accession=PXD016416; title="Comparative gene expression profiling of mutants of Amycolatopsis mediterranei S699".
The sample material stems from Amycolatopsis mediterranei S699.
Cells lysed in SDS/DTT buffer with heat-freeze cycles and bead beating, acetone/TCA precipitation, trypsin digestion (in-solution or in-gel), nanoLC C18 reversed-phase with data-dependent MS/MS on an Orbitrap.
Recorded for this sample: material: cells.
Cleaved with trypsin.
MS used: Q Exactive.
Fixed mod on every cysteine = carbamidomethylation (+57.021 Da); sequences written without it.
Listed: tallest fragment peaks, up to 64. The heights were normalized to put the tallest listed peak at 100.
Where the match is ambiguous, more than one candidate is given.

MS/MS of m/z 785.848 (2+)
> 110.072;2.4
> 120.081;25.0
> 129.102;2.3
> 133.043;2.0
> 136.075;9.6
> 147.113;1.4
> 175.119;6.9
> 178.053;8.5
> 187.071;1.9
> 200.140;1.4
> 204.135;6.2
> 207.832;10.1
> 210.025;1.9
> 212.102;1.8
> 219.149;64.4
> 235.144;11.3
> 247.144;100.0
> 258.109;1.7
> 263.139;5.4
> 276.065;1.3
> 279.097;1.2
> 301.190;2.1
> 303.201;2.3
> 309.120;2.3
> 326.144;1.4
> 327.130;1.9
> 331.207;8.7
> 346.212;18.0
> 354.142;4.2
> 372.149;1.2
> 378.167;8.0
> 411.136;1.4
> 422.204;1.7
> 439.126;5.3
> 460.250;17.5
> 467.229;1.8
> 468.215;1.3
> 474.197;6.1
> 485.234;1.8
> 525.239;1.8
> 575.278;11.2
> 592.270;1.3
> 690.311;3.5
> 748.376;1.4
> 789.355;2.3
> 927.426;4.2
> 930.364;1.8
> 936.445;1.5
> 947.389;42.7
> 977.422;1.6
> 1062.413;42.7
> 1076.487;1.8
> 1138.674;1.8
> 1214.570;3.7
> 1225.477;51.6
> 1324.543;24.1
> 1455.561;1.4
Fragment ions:
- 120.081: imm(F)
- 133.043: imm(C(cam))
- 136.075: imm(Y)
- 175.119: y1+
- 219.149: a2+
- 235.144: VY-CO internal
- 247.144: b2+
- 263.139: VY internal
- 276.065: DC internal
- 279.097: YD internal
- 331.207: y3+
- 346.212: b3+
- 378.167: VYD internal
- 439.126: YDC internal
- 460.250: y4+
- 474.197: y8++
- 575.278: y5+
- 690.311: y6+
- 930.364: y8-NH3+
- 947.389: y8+
- 1062.413: y9+
- 1225.477: y10+
- 1324.543: y11+
What it could be:
1) VFVYDCPDDEGVR [near certain]
Molecular formula: C68H99N17O24S; Calculated monoisotopic mass: 1569.6770 Da; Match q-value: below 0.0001; Protein's organism: Amycolatopsis mediterranei; Observed mass: 1569.681 Da; Order not shown by the fragments: V1-F2, C6-P7, G11-V12
Likely interfering peptide: EGANIQDNSVIHVNDGVCEVGK (3+), giving y1+ 147.113, b2+ 187.071, y2+ 204.135, b3+ 258.109, y3+ 303.201, b4+ 372.149, b5+ 485.234